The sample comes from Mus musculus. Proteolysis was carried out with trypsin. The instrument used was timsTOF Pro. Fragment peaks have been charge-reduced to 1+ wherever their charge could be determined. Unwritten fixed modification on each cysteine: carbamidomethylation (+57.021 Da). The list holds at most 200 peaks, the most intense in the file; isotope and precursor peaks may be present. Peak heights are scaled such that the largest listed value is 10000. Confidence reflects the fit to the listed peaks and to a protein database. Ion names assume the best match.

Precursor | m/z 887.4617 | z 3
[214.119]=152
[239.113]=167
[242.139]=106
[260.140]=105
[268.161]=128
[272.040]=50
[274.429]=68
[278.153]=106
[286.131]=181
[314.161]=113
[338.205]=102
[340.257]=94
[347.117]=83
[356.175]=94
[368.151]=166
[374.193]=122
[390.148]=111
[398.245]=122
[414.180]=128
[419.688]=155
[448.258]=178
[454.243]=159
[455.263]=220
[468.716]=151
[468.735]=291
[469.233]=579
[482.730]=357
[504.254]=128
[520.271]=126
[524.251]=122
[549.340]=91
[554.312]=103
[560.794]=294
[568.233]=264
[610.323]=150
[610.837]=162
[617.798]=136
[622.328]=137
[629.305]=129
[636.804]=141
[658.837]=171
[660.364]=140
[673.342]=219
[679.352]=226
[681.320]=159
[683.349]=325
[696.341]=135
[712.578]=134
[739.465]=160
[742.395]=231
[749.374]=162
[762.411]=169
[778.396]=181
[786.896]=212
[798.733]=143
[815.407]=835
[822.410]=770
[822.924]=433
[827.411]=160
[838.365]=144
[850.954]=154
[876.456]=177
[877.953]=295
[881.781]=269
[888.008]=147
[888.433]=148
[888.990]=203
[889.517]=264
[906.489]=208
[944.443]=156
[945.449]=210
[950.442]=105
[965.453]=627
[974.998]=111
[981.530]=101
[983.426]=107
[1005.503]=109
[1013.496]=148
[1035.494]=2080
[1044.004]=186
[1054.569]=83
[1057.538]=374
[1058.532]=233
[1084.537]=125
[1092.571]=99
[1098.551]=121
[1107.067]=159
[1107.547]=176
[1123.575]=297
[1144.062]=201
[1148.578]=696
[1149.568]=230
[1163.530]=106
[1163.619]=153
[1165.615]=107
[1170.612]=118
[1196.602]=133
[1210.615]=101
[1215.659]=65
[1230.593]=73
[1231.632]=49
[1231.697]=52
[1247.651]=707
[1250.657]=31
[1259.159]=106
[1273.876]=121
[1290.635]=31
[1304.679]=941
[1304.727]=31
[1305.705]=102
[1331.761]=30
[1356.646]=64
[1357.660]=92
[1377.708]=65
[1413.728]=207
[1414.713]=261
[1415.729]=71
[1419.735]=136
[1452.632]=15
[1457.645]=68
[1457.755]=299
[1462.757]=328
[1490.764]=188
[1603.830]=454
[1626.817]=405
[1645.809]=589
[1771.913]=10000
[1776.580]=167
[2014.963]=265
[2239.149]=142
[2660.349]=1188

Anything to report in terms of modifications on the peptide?
No, there is none to report.

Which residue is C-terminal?
The residue is lysine (K).

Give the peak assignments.
mz,ion
278.153,y2 +MK
448.258,y4 +AV
815.407,y7 +HTE
944.443,y8 +E
1057.538,y9 +L
1170.612,y10 +L
1413.728,y12 +GW
1231.632,y22^2+
554.312,b5
683.349,b6 +E
827.411,b8 +SG
482.730,b9^2+ +H
1035.494,b10 +A
1148.578,b11 +L
1247.651,b12 +V
1304.679,b13 +G
1490.764,b14 +W
1603.830,b15 +L
1107.067,b20^2+
260.140,y2-H2O
520.271,y9-H2O^2+
1462.757,a14
881.781,precursor-NH3^3+
2660.349,precursor
414.180,FHE internal
1058.532,y9 M+1

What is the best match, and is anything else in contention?
VVAFHESGHALVGWLLEHTEAVMK (very high)

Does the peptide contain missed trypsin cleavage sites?
The peptide contains none.

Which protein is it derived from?
Mitochondrial inner membrane m-AAA protease component paraplegin (Spg7, Q3ULF4), residues 570 to 593.